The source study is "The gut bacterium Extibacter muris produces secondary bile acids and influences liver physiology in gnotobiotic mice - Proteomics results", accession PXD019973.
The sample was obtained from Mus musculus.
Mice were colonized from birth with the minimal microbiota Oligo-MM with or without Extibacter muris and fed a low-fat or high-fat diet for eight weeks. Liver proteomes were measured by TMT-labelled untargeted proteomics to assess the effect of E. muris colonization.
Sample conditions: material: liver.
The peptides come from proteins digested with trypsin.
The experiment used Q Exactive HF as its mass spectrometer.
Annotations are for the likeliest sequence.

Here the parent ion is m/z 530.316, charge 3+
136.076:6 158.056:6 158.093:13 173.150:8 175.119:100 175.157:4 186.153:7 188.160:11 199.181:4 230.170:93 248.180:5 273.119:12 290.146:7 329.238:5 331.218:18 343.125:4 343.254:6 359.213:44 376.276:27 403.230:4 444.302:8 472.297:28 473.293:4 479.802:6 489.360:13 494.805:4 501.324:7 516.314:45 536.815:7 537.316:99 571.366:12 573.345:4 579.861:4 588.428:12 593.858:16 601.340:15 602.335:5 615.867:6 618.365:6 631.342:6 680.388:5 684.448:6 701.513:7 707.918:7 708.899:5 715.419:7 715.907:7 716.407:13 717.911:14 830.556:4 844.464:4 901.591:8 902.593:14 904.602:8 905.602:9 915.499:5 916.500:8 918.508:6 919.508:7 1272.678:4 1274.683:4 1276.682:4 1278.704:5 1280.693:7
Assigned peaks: y1 (175.119), b5²⁺ (537.316), whole tag (230.170), y4 (516.314), b1 (359.213), b2 (472.297), a1 (331.218), b6²⁺ (593.858), b3 (601.340), y1-NH3 (158.093), y2-NH3 (273.119), a2 (444.302), b8²⁺ (707.918), internal LEK(tmt)D (715.419), y2 (290.146), y5 (631.342), y8²⁺ (615.867), b4²⁺ (479.802), internal EK(tmt)D (602.335), internal K(tmt)D (473.293), a3 (573.345), y3 (403.230), y6²⁺ (494.805)
Call: (tmt)-ELEK(tmt)DLIDR
Reliability: confident
Modified residues: a TMT 6/10/11-plex tag on the N-terminus and a TMT 6/10/11-plex tag on K4; Theoretical neutral mass: 1587.9238 Da